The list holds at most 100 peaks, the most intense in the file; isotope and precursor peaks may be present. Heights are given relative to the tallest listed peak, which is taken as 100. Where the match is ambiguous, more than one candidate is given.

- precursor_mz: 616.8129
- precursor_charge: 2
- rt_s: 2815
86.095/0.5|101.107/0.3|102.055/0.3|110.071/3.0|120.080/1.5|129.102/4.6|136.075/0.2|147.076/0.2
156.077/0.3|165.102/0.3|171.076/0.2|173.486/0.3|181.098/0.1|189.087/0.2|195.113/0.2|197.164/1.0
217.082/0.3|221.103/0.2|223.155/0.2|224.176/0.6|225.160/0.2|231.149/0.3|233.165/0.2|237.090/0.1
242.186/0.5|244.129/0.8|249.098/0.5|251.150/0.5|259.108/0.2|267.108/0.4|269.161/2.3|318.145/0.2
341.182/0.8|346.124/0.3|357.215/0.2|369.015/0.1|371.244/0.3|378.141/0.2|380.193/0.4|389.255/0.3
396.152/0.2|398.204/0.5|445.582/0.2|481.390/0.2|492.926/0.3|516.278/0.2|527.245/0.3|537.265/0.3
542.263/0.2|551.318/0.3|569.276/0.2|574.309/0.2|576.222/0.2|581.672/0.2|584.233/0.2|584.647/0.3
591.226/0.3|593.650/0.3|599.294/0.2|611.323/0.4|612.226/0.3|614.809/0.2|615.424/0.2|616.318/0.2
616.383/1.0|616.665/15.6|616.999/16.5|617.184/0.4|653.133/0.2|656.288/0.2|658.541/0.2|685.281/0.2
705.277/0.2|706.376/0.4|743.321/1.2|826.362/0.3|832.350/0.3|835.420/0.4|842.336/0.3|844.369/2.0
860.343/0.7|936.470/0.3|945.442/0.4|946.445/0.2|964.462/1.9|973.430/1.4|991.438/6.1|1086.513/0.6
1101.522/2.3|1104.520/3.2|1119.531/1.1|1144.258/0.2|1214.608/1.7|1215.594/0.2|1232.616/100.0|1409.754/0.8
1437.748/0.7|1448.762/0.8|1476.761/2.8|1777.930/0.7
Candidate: KLFTSEEEHL - 0.99
Modified residues: none; Formula: C55H85N13O19; Bonds covered: 9 of 9; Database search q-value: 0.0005; Protein match: Zinc finger and BTB domain-containing protein 40 (ZBTB40, Q9NUA8); Location: 596-605; Species: Homo sapiens; Observed mass: 1231.611 Da; Stretches of unproven order: none
Assigned peaks: 86.095 immonium L/I, 101.107 a1, 102.055 immonium E, 110.071 immonium H, 120.080 immonium F, 224.176 b2-H2O, 225.160 b2-NH3, 242.186 b2, 251.150 y2-H2O, 269.161 y2, 371.244 b3-H2O, 380.193 y3-H2O, 389.255 b3, 398.204 y3, 527.245 y4, 542.263 b9-H2O 2+, 656.288 y5, 706.376 b6, 743.321 y6, 826.362 y7-H2O, 835.420 b7, 844.369 y7, 936.470 a8, 964.462 b8, 973.430 y8-H2O, 991.438 y8, 1086.513 y9-H2O, 1101.522 b9, 1104.520 y9, 1232.616 p

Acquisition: Sample origin: Homo sapiens. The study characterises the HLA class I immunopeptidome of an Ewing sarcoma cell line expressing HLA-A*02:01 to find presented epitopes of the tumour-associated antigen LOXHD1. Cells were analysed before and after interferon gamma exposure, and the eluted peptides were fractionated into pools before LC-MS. Conditions of this sample: run type: fraction series; strain: SK-N-MC expressing HLA-A*02:01; material: cells; health: Ewing sarcoma; treatment: untreated; extract: HLA class I peptides (bb7.2 immunoprecipitation); fraction: 9. Measurement was carried out with no protease digestion. Acquisition was done on Orbitrap Fusion.